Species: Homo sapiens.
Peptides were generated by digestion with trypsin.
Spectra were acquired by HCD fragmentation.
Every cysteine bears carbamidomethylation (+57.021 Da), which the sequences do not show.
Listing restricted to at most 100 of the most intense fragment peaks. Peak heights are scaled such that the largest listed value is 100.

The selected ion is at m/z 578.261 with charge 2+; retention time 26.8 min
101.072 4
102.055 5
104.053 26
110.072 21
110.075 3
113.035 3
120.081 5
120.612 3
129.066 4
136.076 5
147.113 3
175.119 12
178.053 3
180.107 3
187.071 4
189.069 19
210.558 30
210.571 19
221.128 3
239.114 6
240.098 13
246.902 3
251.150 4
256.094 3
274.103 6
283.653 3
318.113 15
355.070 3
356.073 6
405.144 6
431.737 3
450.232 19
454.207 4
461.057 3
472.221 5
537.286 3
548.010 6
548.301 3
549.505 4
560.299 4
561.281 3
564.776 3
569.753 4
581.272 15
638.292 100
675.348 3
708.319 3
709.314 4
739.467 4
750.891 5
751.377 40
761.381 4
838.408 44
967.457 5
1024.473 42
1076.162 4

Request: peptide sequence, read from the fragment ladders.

The uncharged mass of the precursor at m/z 578.261 (2+) is 1154.507 Da.

y fragments, read from the C-terminus, starting with one water and one proton (19.018):
y1 175.119: +156.101 = R
y? 450.232: +275.113 = possibly F + Q, or K + M(+15.99), or M(+15.99) + Q (order not shown)
y? 581.272: +131.040 = M
y? 638.292: +57.020 = G
y? 751.377: +113.085 = L/I
y? 838.408: +87.031 = S
y? 967.457: +129.049 = E
y? 1024.473: +57.016 = G
Whole peptide (MH+) minus the last y ion: 131.04 = M

b ions in order from the N-terminus, measured from a proton (1.007):
b2 189.069: +188.062 = possibly G + M, or S + T (order not shown)
b3 318.113: +129.044 = E
b4 405.144: +87.031 = S

Sequence with mass gaps: MGESLGM[gap 275.113]R. Mass does not tell L from I, so L stands for either.

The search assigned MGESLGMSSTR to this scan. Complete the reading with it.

The gap of 275.113 is SST, calculated 275.112.
Total: 1154.506 Da calculated, 1154.507 Da from the precursor.

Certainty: 0.99
Labelled peaks: 102.055 E immonium | 104.053 M immonium | 175.119 y1 | 187.071 internal GE | 189.069 b2 | 256.094 internal GES-H2O | 274.103 internal GES | 318.113 b3 | 405.144 b4 | 450.232 y4 | 569.753 parent-NH3++ | 581.272 y5 | 638.292 y6 | 751.377 y7 | 838.408 y8 | 967.457 y9 | 1024.473 y10